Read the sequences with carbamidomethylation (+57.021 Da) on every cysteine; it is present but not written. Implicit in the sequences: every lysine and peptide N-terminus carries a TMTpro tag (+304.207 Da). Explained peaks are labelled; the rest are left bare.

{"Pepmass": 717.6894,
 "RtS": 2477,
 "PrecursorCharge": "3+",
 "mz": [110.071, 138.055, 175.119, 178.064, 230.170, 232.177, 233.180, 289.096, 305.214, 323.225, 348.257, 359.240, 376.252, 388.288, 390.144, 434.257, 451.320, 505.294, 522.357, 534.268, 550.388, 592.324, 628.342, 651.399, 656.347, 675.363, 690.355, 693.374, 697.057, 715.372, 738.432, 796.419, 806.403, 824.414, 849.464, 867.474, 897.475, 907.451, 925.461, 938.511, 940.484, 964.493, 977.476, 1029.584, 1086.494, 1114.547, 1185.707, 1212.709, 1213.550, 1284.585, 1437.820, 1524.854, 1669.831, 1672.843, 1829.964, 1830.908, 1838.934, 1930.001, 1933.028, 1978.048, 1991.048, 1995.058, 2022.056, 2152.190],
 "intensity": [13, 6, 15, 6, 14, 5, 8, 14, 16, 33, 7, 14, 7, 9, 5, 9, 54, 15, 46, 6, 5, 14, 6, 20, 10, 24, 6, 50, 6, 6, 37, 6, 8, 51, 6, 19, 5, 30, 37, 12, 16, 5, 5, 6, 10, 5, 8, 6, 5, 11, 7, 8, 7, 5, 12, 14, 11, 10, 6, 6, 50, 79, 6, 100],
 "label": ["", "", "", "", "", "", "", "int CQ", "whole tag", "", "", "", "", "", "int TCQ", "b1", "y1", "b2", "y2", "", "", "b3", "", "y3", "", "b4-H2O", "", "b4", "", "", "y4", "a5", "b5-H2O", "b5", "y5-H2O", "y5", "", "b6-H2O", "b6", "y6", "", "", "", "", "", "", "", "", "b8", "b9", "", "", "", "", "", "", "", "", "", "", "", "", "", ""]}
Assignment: EASTMTCQAESEAK (secure, 99%)
Modified residues: only the fixed ones; Molecular formula: C75[13C]14H149N19[15N]4O33S2; Precursor mass error: -0.8 ppm; From protein: GPRIN family member 3 (Gprin3, A0ABK0LZG4); Protein's organism: Rattus norvegicus; Observed mass: 2150.046 Da

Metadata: The sample was obtained from Rattus norvegicus. The sample: material: hippocampus; time: aged (70 weeks old at start); tmt mix: ethanol gavage and water gavage rats; fraction: 13. Protease: trypsin. Instrument | Q Exactive HF.